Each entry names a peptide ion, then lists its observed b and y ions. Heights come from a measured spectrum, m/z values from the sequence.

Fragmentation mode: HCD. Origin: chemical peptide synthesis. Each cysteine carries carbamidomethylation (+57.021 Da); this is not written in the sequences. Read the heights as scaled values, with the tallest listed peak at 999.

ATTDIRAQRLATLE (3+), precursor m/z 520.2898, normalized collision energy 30
> 148.060,280 [y1]
> 173.092,130 [b2]
> 261.145,30 [y2]
> 529.309,10 [y9²⁺]
> 563.820,30 [b10²⁺]
> 585.851,579 [y10²⁺]
> 599.339,20 [b11²⁺]
> 643.365,200 [y11²⁺]
> 649.862,150 [b12²⁺]
> 693.889,999 [y12²⁺]
> 706.404,160 [b13²⁺]
> 744.412,270 [y13²⁺]

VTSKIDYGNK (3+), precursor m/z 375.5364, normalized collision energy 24
> 147.113,30 [y1]
> 201.123,70 [b2]
> 261.156,20 [y2]
> 318.177,60 [y3]
> 419.227,170 [y7²⁺]
> 462.743,410 [y8²⁺]
> 481.241,190 [y4]
> 513.267,999 [y9²⁺]
> 596.267,180 [y5]
> 709.352,330 [y6]
> 837.446,70 [y7]
> 924.479,10 [y8]

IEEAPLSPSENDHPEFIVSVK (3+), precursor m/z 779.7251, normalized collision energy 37
> 147.113,300 [y1]
> 243.134,999 [b2]
> 246.181,140 [y2]
> 333.213,330 [y3]
> 372.177,380 [b3]
> 432.282,150 [y4]
> 443.214,60 [b4]
> 459.768,10 [y8²⁺]
> 528.298,20 [y9²⁺]
> 540.266,10 [b5]
> 545.366,50 [y5]
> 642.833,20 [y11²⁺]
> 692.434,50 [y6]
> 707.354,20 [y12²⁺]
> 750.870,50 [y13²⁺]
> 799.396,190 [y14²⁺]
> 821.477,20 [y7]
> 842.912,120 [y15²⁺]
> 899.455,20 [y16²⁺]
> 918.529,270 [y8]
> 947.981,40 [y17²⁺]
> 1055.588,70 [y9]
> 1170.615,30 [y10]
> 1284.658,30 [y11]
> 1413.701,10 [y12]
> 1500.733,20 [y13]
> 1597.786,60 [y14]
> 1684.818,30 [y15]

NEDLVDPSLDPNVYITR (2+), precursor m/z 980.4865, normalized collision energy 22
> 175.119,50 [y1]
> 244.093,300 [b2]
> 276.167,120 [y2]
> 359.120,549 [b3]
> 389.251,90 [y3]
> 472.204,999 [b4]
> 552.314,220 [y4]
> 571.272,679 [b5]
> 637.841,60 [y11²⁺]
> 686.299,769 [b6]
> 695.354,30 [y12²⁺]
> 783.352,20 [b7]
> 801.430,10 [y14²⁺]
> 862.478,370 [y7]
> 870.384,30 [b8]
> 977.505,190 [y8]
> 983.468,70 [b9]
> 1090.589,30 [y9]
> 1098.495,70 [b10]
> 1177.621,40 [y10]
> 1274.674,549 [y11]
> 1389.701,310 [y12]
> 1408.659,20 [b13]
> 1488.769,60 [y13]

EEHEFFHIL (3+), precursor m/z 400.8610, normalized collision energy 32
> 132.102,999 [y1]
> 245.186,305 [y2]
> 382.245,440 [y3]
> 396.151,390 [b3]
> 525.194,356 [b4]
> 529.313,237 [y4]
> 672.262,339 [b5]
> 676.382,34 [y5]
> 819.331,135 [b6]

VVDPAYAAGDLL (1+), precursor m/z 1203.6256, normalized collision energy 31
> 199.144,90 [b2]
> 245.186,80 [y2]
> 314.171,559 [b3]
> 411.224,200 [b4]
> 482.261,819 [b5]
> 488.271,130 [y5]
> 559.309,160 [y6]
> 645.324,999 [b6]
> 716.361,969 [b7]
> 722.372,190 [y7]
> 787.398,519 [b8]
> 844.420,130 [b9]
> 890.462,310 [y9]
> 959.447,210 [b10]
> 1072.531,140 [b11]

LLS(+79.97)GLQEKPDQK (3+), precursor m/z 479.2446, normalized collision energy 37
> 147.113,490 [y1]
> 227.175,180 [b2]
> 275.171,539 [y2]
> 390.198,140 [y3]
> 487.251,999 [y4]
> 493.269,40 [y8²⁺]
> 521.780,50 [y9²⁺]
> 615.346,320 [y5]
> 744.389,320 [y6]
> 872.447,200 [y7]

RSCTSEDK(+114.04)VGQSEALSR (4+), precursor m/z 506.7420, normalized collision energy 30
> 175.119,80 [y1]
> 188.121,30 [y3²⁺]
> 202.589,40 [b3²⁺]
> 223.640,30 [y4²⁺]
> 244.140,40 [b2]
> 262.151,280 [y2]
> 331.677,30 [y6²⁺]
> 375.235,420 [y3]
> 404.171,120 [b3]
> 446.272,999 [y4]
> 505.219,250 [b4]
> 539.733,140 [b8²⁺]
> 575.315,250 [y5]
> 589.267,90 [b9²⁺]
> 592.251,210 [b5]
> 594.820,40 [y10²⁺]
> 617.778,60 [b10²⁺]
> 652.334,40 [y11²⁺]
> 662.347,480 [y6]
> 681.807,70 [b11²⁺]
> 721.293,160 [b6]
> 725.323,60 [b12²⁺]
> 790.405,30 [y7]
> 836.320,150 [b7]
> 847.427,180 [y8]
> 946.495,80 [y9]
> 1078.458,30 [b8]

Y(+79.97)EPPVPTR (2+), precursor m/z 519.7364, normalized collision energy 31
> 175.119,20 [y1]
> 285.174,90 [y5²⁺]
> 333.700,999 [y6²⁺]
> 373.080,90 [b2]
> 373.219,170 [y3]
> 472.288,30 [y4]
> 569.341,250 [y5]
> 666.393,340 [y6]

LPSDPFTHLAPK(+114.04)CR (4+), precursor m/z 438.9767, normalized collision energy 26
> 168.078,20 [y2²⁺]
> 175.119,50 [y1]
> 211.144,90 [b2]
> 298.176,20 [b3]
> 332.512,30 [y7³⁺]
> 335.150,270 [y2]
> 337.674,240 [y4²⁺]
> 373.192,60 [y5²⁺]
> 413.203,170 [b4]
> 429.734,30 [y6²⁺]
> 447.568,370 [y10³⁺]
> 448.219,260 [b8²⁺]
> 485.910,20 [y11³⁺]
> 498.264,60 [y7²⁺]
> 504.761,50 [b9²⁺]
> 510.256,60 [b5]
> 514.921,10 [y12³⁺]
> 540.280,80 [b10²⁺]
> 547.272,999 [y13³⁺]
> 548.788,80 [y8²⁺]
> 577.287,50 [y3]
> 622.322,70 [y9²⁺]
> 657.324,30 [b6]
> 670.848,509 [y10²⁺]
> 674.340,380 [y4]
> 728.362,130 [y11²⁺]
> 745.377,190 [y5]
> 771.878,220 [y12²⁺]
> 858.461,90 [y6]
> 895.431,30 [b8]
> 995.520,20 [y7]
> 1079.552,30 [b10]

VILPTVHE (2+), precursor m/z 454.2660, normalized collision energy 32
> 148.060,20 [y1]
> 213.160,829 [b2]
> 285.119,999 [y2]
> 291.648,280 [y5²⁺]
> 326.244,20 [b3]
> 348.190,20 [y6²⁺]
> 384.188,210 [y3]
> 485.235,150 [y4]
> 582.288,979 [y5]
> 695.372,519 [y6]
> 808.456,20 [y7]

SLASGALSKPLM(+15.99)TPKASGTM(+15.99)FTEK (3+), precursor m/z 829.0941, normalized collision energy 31
> 147.113,204 [y1]
> 201.123,999 [b2]
> 272.160,454 [b3]
> 276.155,91 [y2]
> 359.193,91 [b4]
> 377.203,114 [y3]
> 416.214,114 [b5]
> 487.251,250 [b6]
> 524.271,68 [y4]
> 600.335,91 [b7]
> 606.800,136 [y11²⁺]
> 835.910,545 [y15²⁺]
> 899.958,114 [y16²⁺]
> 916.408,136 [y8]
> 943.474,386 [y17²⁺]
> 987.445,136 [y9]
> 1000.016,250 [y18²⁺]
> 1035.534,114 [y19²⁺]
> 1055.040,45 [b21²⁺]
> 1064.045,114 [y20²⁺]
> 1107.561,182 [y21²⁺]
> 1143.079,159 [y22²⁺]
> 1212.593,204 [y11]
> 1313.641,68 [y12]
> 1670.813,91 [y15]